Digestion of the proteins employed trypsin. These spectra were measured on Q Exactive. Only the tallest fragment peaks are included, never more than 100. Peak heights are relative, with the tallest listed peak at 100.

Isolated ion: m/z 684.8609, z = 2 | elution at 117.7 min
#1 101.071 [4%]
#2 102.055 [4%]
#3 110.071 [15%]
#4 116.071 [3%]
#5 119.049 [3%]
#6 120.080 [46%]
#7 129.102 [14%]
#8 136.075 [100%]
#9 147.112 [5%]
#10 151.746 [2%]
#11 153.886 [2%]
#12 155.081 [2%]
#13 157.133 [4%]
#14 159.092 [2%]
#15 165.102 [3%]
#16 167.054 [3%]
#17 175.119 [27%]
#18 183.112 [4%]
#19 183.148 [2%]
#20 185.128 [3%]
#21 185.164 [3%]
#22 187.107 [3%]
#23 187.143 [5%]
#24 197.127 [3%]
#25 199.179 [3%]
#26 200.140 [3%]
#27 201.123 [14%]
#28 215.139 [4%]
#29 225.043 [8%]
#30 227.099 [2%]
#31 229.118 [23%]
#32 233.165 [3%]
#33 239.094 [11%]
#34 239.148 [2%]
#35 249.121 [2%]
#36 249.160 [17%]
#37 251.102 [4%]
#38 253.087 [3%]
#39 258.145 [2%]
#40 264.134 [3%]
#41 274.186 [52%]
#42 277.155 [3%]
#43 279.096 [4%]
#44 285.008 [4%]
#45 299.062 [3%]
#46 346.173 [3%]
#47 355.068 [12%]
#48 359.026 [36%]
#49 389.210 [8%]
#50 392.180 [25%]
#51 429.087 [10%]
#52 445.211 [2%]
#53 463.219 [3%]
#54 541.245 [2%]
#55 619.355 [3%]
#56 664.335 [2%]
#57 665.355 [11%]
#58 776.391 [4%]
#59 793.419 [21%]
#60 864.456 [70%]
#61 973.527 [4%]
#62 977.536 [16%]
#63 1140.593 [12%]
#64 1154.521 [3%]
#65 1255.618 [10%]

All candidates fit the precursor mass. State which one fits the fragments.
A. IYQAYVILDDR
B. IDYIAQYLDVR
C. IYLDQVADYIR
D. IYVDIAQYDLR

B; IDYIAQYLDVR.

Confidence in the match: almost certain
Peak identities:
175.119  y1
274.186  y2
389.210  y3
665.355  y5
793.419  y6
864.456  y7
977.536  y8
1140.593  y9
1255.618  y10
229.118  b2
392.180  b3
776.391  y6-NH3
201.123  a2
157.133  internal IA-CO
185.128  internal IA
249.160  internal YI-CO
251.102  internal DY-CO
277.155  internal YI
279.096  internal DY
463.219  internal DYIA
101.071  imm Q
136.075  imm Y